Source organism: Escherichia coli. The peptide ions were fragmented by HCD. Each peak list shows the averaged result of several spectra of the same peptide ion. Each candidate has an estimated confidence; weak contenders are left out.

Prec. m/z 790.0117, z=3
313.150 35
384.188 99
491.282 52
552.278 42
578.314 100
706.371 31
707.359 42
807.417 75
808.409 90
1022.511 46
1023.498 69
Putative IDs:
- APN[+0.9840]TPASGAN[+0.9840]GDGSM[+15.9949]SQTQSGSTVK (0.55)
Fragment annotation: 578.314 = y6; 384.188 = int. PASGA; 807.417 = y8; 491.282 = y5; 1022.511 = y10; 313.150 = int. PASG; 706.371 = y7